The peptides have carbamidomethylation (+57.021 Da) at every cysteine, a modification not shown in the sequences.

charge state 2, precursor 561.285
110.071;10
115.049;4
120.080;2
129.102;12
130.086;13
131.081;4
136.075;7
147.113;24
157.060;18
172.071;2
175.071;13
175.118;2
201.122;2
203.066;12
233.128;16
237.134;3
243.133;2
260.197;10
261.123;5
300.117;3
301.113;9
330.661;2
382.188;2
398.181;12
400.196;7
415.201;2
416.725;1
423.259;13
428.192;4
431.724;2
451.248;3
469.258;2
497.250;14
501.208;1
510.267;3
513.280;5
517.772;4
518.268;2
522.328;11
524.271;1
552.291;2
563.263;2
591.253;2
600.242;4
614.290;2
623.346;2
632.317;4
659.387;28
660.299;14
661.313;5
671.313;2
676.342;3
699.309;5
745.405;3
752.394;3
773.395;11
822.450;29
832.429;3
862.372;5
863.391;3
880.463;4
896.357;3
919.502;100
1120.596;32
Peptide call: SDPYHVYIK
ID confidence: 0.99
PTMs: none
Formula: C53H76N12O15
Theoretical neutral mass: 1120.5553 Da
Bonds covered: 8 of 8
Stretches of unproven order: none
Identified fragments: 110.071 imm H | 129.102 y1-H2O | 130.086 y1-NH3 | 136.075 imm Y | 147.113 y1 | 175.071 a2 | 203.066 b2 | 233.128 internal PY-CO | 237.134 internal HV | 260.197 y2 | 261.123 internal PY | 300.117 b3 | 398.181 internal PYH | 400.196 internal YHV | 423.259 y3 | 497.250 internal PYHV | 513.280 internal HVYI | 517.772 y8++ | 522.328 y4 | 563.263 internal YHVY | 600.242 b5 | 659.387 y5 | 671.313 a6 | 699.309 b6 | 773.395 internal PYHVYI | 822.450 y6 | 862.372 b7 | 919.502 y7

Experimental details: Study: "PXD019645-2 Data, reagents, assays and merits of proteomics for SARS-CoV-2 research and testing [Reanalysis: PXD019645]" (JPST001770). Cleavage enzyme: trypsin. Instrument: Orbitrap Fusion Lumos.